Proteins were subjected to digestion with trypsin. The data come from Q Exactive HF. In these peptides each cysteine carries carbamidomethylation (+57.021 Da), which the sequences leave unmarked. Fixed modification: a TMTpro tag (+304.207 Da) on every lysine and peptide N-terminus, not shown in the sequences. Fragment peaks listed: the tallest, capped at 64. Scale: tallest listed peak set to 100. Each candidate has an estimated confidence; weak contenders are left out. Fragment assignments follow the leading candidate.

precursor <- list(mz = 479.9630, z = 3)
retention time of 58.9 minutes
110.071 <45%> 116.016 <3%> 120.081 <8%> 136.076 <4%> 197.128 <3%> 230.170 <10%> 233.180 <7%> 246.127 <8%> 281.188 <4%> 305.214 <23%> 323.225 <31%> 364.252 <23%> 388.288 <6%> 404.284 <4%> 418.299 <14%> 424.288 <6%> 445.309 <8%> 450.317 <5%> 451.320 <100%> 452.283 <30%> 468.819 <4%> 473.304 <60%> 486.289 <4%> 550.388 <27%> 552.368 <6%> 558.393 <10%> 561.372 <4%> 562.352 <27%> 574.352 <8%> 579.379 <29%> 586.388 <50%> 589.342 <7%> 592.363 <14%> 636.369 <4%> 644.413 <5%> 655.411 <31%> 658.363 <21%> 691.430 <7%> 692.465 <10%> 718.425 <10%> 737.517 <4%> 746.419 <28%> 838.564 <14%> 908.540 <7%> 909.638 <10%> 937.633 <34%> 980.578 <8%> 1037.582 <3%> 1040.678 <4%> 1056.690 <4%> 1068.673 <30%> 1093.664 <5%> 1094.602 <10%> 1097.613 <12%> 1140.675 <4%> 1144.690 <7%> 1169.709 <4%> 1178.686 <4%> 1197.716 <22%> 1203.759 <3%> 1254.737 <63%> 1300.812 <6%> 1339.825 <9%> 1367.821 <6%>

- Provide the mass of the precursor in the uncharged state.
  Result 1436.867 Da; calc: (m/z − 1.00728) × 3.

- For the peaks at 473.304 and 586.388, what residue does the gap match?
  They sit 113.084 apart, and that matches leucine or isoleucine (L/I) (residue mass 113.084).

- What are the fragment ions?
  305.214 tag ion
445.309 a2
451.320 y1
473.304 b2
558.393 a3
561.372 y2-H2O
562.352 y2-NH3
579.379 y2
586.388 b3
692.465 y3
718.425 a4
746.419 b4

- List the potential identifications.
  PALCIQK
ID confidence: confident

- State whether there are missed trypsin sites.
  Zero.

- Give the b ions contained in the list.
  b2, b3 and b4.

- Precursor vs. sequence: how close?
  Taking 479.9630 as the calculated m/z, the error equals +0.1 ppm.

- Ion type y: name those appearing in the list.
  y1, y2 and y3.